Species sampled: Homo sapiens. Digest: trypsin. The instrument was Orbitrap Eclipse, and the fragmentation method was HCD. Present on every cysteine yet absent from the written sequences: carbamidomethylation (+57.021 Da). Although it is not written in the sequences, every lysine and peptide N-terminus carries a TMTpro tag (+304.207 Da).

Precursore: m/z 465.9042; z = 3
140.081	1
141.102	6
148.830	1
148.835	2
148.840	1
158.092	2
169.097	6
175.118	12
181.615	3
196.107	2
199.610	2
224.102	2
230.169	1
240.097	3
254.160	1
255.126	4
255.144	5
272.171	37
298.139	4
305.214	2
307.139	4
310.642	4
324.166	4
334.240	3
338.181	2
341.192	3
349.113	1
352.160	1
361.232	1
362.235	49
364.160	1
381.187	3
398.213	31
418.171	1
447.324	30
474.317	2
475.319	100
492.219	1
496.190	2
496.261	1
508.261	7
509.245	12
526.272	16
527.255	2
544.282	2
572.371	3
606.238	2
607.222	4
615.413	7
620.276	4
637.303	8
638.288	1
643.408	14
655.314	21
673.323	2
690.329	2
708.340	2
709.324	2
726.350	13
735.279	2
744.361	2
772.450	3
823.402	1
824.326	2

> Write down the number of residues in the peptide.
10 residues in total.

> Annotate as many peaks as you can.
m/z 475.319: b2
m/z 362.235: b1
m/z 272.171: y2
m/z 398.213: y4-98
m/z 447.324: a2
m/z 655.314: y6-98
m/z 526.272: y5-98
m/z 643.408: b4
m/z 726.350: y7-98
m/z 175.118: y1
m/z 615.413: a4
m/z 169.097: internal PA
m/z 141.102: internal PA-28
m/z 255.144: y2-17
m/z 298.139: internal PAE
m/z 607.222: y5-17
m/z 572.371: b3
m/z 334.240: a1
m/z 341.192: y3-98
m/z 772.450: b5
m/z 199.610: y4-98^2+
m/z 305.214: whole tag
m/z 606.238: y5-18
m/z 158.092: y1-17
m/z 496.190: y4
m/z 824.326: y7
m/z 735.279: y6-18
m/z 823.402: y8-98
m/z 254.160: y2-18

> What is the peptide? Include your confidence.
GLPAEQGS[+79.9663]PR [very strong]

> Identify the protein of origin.
Spectrin beta chain, non-erythrocytic 1 (SPTBN1, Q01082), residues 2131 to 2140.

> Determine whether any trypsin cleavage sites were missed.
No missed sites.

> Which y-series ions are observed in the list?
y1, y2, y4 and y7.

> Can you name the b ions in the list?
b1, b2, b3, b4 and b5.